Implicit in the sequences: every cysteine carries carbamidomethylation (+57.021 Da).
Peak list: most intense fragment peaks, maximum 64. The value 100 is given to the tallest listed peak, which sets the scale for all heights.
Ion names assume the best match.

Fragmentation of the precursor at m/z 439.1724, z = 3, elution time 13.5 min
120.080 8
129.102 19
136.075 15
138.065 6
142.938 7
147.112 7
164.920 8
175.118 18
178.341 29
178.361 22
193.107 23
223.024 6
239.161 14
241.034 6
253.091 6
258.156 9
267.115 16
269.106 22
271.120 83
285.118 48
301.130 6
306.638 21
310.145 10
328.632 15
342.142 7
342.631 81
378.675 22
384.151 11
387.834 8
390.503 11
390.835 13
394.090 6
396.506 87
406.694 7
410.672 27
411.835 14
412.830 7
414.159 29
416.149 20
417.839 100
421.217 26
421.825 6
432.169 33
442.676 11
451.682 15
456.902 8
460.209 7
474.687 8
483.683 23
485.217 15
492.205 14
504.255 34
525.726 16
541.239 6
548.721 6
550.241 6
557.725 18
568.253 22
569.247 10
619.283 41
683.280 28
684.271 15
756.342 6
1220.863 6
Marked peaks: {"175.118": "y1 +R", "485.217": "y3 +YM[Oxidation]", "442.676": "y6++ +HDM[Oxidation]", "269.106": "b2 +HM", "432.169": "b3 +Y", "285.118": "b4++ +H", "342.631": "b5++ +D", "416.149": "b6++ +M[Oxidation]", "258.156": "y2-CH4SO", "421.217": "y3-CH4SO", "568.253": "y4-CH4SO", "683.280": "y5-CH4SO", "410.672": "y6-CH4SO++", "414.159": "b3-H2O", "417.839": "prec-CH4SO+++", "136.075": "imm. Y"}
Proposed sequence: HMYHDM[Oxidation]YM[Oxidation]R - confident, 99%
Calculated mass: 1314.4944 Da
Precursor error: +0.7 ppm
Bond coverage: 6 of 8
Measured neutral mass: 1314.495 Da
Order taken from the database: H1-M2, Y7-M8

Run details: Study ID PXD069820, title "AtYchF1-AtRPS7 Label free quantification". Species of origin: Arabidopsis thaliana. Sample conditions: material: whole seedlings; time: 11 days old. Enzyme used for proteolysis: trypsin. Measured on Orbitrap Fusion Lumos (HCD).